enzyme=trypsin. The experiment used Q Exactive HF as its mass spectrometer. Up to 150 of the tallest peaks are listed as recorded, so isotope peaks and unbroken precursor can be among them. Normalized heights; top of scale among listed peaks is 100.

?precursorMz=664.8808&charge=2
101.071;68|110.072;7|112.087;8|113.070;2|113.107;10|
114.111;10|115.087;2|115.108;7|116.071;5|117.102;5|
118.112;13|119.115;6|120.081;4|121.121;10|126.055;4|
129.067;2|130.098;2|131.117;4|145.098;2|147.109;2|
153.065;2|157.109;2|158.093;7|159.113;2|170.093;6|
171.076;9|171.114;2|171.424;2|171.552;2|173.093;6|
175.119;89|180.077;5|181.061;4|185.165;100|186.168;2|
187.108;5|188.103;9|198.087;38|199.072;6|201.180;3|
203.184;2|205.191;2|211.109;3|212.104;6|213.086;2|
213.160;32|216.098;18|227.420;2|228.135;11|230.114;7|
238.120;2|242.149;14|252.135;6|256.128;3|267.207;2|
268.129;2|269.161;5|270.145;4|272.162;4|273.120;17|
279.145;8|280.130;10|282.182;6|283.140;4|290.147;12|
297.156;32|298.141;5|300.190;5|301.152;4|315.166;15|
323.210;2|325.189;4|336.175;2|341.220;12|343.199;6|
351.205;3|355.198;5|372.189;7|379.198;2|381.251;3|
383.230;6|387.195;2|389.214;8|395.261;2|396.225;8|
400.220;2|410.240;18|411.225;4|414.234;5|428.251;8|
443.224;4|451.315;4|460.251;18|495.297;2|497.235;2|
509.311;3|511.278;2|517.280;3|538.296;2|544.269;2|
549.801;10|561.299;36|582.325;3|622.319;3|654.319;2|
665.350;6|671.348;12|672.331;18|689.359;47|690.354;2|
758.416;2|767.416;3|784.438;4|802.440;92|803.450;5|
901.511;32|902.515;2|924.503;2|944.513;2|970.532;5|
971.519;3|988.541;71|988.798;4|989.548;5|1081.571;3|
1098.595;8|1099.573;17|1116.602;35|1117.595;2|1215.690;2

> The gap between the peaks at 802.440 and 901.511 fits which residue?
Gap 99.071: valine (V), residue mass 99.068.

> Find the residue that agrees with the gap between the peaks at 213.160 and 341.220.
They sit 128.060 apart, and that matches glutamine (Q) (residue mass 128.059).

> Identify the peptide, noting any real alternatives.
1. LVQSVIQTAVDR [secure, 99%]

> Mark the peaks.
185.17 (a(2)) | 802.44 (y(7)) | 175.12 (y(1)) | 988.54 (y(9)) | 101.07 (Q immonium) | 689.36 (y(6)) | 198.09 (internal QS-H2O) | 561.30 (y(5)) | 1116.60 (y(10)) | 213.16 (b(2)) | 901.51 (y(8)) | 297.16 (internal VQS-H2O) | 216.10 (internal QS) | 672.33 (y(6)-NH3) | 410.24 (b(4)-H2O) | 460.25 (y(4)) | 273.12 (y(2)-NH3) | 1099.57 (y(10)-NH3) | 315.17 (internal VQS) | 242.15 (internal IQ) | 118.11 (reporter) | 341.22 (b(3)) | 671.35 (y(6)-H2O) | 290.15 (y(2)) | 228.14 (internal VQ) | 121.12 (reporter) | 549.80 (y(10)-H2O 2+) | 113.11 (reporter) | 114.11 (reporter) | 188.10 (internal QS-CO) | 1098.60 (y(10)-H2O) | 389.21 (y(3)) | 428.25 (b(4)) | 112.09 (R-NH3 immonium) | 158.09 (y(1)-NH3) | 115.11 (reporter) | 230.11 (internal QT) | 372.19 (y(3)-NH3) | 119.12 (reporter) | 282.18 (internal SVI-H2O) | 212.10 (internal QT-H2O) | 173.09 (internal TA) | 343.20 (internal IQT) | 117.10 (reporter) | 803.45 (y(7) 13C) | 300.19 (internal SVI) | 970.53 (y(9)-H2O) | 989.55 (y(9) 13C) | 414.23 (internal VQSV) | 187.11 (internal SV) | 325.19 (internal IQT-H2O) | 272.16 (internal TAV) | 283.14 (internal QTA-H2O) | 301.15 (internal QTA) | 784.44 (y(7)-H2O) | 411.23 (b(4)-NH3) | 443.22 (y(4)-NH3) | 509.31 (b(5)-H2O) | 971.52 (y(9)-NH3) | 186.17 (a(2) 13C) | 157.11 (y(1)-H2O) | 323.21 (b(3)-H2O) | 171.11 (internal AV) | 400.22 (internal QTAV) | 145.10 (internal TA-CO) | 544.27 (y(5)-NH3) | 902.52 (y(8) 13C) | 159.11 (internal SV-CO) | 336.18 (y(6)-H2O 2+)

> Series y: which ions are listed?
y1, y2, y3, y4, y5, y6, y7, y8, y9 and y10.

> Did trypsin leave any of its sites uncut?
Missed sites: 0.

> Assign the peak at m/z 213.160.
m/z 213.160 is assigned as b(2), that is, the first 2 residues (LV), charge 1+.